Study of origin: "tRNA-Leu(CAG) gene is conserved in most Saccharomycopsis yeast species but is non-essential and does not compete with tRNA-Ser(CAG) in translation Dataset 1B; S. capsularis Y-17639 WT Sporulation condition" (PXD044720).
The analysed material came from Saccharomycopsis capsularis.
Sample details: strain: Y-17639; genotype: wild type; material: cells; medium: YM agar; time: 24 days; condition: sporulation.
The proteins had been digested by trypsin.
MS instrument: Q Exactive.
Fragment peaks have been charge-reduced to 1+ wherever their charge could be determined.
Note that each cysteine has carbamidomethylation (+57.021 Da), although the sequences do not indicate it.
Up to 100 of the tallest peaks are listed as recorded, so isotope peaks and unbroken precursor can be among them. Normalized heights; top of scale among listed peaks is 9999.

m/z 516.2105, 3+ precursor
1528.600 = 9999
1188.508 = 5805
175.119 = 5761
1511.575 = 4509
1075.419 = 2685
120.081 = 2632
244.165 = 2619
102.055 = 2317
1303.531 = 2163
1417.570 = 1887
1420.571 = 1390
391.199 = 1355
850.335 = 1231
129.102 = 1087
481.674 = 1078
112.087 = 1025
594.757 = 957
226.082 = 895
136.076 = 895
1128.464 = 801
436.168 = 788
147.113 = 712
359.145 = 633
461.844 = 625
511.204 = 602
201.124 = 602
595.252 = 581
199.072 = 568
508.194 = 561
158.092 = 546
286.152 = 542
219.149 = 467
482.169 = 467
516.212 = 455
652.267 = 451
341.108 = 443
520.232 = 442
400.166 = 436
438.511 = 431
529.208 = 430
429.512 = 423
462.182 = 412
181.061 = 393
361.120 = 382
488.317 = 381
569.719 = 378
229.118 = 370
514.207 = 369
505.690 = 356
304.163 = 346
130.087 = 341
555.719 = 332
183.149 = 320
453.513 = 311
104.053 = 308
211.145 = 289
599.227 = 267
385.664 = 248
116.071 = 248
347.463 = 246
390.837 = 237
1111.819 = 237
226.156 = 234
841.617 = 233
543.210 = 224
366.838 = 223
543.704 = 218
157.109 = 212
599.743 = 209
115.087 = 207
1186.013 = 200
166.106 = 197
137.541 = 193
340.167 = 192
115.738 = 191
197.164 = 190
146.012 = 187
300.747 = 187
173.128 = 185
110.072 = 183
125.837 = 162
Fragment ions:
- y1, 175.119
- y2, 304.163
- y3, 391.199
- y7(2+), 481.674
- y8, 1075.419
- y9, 1188.508
- y9(2+), 594.757
- y10, 1303.531
- y10(2+), 652.267
- y11, 1417.570
- y1-H2O, 157.109
- y1-NH3, 158.092
- y2-H2O, 286.152
- y8-H2O(2+), 529.208
- b2-H2O, 226.082
- b3-H2O, 341.108
- a1, 102.055
- prec(3+), 516.212
- immonium M, 104.053
- immonium R-NH3, 112.087
Suggested sequence: ENDILCLMESER with a calcium ion in place of two protons (+37.947 Da) (unlocalised)
Probability: 90%
From protein: Ribosomal 40S subunit protein S28B (DASC09_003420, A0AAV5QEH0)